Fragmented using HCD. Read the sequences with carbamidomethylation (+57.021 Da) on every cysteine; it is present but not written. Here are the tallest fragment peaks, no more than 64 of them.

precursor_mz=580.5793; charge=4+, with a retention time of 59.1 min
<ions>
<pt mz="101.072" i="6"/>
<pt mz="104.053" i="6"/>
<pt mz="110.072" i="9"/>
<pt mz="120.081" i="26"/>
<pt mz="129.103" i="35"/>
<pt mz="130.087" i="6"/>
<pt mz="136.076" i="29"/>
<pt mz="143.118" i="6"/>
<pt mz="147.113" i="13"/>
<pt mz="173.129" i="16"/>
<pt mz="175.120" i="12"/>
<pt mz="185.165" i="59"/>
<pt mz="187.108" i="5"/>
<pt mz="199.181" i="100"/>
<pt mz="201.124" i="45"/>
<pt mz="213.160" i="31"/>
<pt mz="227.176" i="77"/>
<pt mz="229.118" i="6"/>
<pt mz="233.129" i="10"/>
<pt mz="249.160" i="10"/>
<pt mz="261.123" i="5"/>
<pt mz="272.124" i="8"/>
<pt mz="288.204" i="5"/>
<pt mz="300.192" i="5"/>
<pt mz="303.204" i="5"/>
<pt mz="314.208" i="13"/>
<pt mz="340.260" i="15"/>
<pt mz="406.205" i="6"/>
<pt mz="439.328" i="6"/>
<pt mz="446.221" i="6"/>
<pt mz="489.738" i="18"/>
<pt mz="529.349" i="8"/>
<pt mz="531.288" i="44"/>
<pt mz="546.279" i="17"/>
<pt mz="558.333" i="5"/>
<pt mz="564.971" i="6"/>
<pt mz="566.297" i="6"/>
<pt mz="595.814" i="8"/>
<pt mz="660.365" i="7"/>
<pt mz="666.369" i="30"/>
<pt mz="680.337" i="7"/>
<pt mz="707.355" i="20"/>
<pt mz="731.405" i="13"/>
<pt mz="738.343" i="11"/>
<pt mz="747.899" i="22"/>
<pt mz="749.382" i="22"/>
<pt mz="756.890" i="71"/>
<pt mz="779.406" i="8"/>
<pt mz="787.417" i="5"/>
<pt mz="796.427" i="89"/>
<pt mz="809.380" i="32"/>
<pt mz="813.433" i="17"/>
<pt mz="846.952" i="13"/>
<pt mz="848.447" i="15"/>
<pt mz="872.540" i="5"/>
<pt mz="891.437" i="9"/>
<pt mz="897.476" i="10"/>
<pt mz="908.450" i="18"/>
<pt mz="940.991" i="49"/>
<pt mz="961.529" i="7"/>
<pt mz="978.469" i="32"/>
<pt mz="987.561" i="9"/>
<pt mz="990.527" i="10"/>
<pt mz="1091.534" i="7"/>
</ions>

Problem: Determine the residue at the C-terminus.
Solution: Leucine or isoleucine, written L/I.

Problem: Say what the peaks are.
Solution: Y immonium at 136.076 | a2 at 199.181 | b2 at 227.176 | y2 at 288.204 | b3 at 340.260 | b4 at 439.328 | y13^3 at 531.288 | y9^2 at 558.333 | y14^3 at 564.971 | y11^2 at 666.369 | y12^2 at 747.899 | y13-H2O^2 at 787.417 | y13^2 at 796.427 | y14^2 at 846.952 | y7 at 872.540 | y15^2 at 897.476 | y16^2 at 940.991 | y8 at 987.561 | y17^2 at 990.527

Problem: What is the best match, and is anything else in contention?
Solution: LLIVSTTPYSEKDTKQ[Deamidated]ILRI
ID confidence: 90%

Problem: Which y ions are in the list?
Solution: y2, y7, y8, y9, y11, y12, y13, y14, y15, y16 and y17.

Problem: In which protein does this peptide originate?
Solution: RuvB-like 2 (RUVBL2, Q9Y230), residues 354 to 373.